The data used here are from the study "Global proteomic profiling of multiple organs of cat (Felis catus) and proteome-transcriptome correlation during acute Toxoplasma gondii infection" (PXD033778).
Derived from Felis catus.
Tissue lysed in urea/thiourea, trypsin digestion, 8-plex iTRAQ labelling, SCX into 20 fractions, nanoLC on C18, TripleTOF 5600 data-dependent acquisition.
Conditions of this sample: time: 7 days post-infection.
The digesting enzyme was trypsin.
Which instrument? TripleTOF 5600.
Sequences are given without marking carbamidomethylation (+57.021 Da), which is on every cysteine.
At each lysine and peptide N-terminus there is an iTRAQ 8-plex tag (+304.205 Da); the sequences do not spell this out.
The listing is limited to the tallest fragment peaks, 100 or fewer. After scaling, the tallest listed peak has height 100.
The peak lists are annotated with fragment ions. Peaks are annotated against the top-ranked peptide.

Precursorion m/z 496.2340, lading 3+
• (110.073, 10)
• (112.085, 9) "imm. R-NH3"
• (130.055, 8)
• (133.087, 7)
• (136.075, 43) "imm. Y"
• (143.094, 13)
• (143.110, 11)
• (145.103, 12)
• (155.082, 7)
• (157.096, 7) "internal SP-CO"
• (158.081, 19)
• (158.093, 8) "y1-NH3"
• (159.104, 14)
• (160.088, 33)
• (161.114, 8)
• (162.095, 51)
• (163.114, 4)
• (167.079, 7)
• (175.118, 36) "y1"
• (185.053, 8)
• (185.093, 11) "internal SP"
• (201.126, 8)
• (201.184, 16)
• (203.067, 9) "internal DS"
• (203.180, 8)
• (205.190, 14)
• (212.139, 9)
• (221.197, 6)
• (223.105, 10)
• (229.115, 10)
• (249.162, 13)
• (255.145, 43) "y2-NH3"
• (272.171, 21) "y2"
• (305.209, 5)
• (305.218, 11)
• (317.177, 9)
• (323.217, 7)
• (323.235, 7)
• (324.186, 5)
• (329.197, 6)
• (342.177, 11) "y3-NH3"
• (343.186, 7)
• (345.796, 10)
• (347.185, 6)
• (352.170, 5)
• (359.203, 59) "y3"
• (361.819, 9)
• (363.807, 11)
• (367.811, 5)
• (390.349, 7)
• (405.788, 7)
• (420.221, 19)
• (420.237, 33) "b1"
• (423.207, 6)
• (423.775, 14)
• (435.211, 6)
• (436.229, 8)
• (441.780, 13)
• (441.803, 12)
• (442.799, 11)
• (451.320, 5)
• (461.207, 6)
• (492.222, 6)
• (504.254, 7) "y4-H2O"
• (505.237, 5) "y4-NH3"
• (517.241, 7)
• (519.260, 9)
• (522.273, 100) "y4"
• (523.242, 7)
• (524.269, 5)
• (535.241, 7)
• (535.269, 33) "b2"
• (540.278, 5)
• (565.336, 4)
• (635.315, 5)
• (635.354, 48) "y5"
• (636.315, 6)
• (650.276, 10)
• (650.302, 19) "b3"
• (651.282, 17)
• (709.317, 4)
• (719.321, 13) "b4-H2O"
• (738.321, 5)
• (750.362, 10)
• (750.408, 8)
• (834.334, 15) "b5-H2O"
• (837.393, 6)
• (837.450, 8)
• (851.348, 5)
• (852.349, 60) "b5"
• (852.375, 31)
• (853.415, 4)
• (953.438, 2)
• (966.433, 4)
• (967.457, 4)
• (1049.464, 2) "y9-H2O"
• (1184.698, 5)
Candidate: DDDSDLYSPR (prob. 0.99)
Elemental formula: C55[13C]7H95N16[15N]O25
Calculated mass: 1485.6890 Da
Explained intensity: 45%
Bond coverage: 8 of 9
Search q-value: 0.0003
Protein's organism: Felis catus
Stretches of unproven order: S4-D5